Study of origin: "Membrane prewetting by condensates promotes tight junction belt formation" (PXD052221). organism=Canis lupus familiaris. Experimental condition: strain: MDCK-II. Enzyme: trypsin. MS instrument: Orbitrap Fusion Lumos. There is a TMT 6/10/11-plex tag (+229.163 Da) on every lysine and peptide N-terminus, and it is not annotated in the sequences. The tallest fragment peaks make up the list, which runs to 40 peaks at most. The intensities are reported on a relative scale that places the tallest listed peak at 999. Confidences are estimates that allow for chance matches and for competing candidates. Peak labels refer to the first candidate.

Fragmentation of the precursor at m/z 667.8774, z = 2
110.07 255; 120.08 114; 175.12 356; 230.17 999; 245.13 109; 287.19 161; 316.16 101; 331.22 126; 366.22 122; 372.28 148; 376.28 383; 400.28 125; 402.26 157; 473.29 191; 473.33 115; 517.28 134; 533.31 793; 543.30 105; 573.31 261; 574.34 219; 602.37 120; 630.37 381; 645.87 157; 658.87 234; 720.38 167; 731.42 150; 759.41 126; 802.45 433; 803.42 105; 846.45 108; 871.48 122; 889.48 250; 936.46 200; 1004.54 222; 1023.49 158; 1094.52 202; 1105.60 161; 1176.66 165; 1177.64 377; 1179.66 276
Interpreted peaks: y1 +R 175.12 | y5 533.31 | y10 1004.54 | b1 +T 331.22 | b2 +A 402.26 | b3 +A 473.29 | b4 +T 574.34 | b6 +ID 802.45 | b7 +S 889.48 | y2-NH3 245.13 | y3-NH3 316.16 | b7-H2O 871.48 | precursor-H2O^2+ 658.87 | intact tag 230.17
Suggested sequence: TAATIDSLASR
Confidence: 0.99
Calculated monoisotopic mass: 1333.7404 Da
Precursor error: -0.1 ppm
Share of listed intensity explained: 47%
From protein: Mediator of RNA polymerase II transcription subunit 17 (MED17, A0A8C0T1P3)
Position in protein: 445-455
Protein's organism: Canis lupus
Observed mass: 1333.740 Da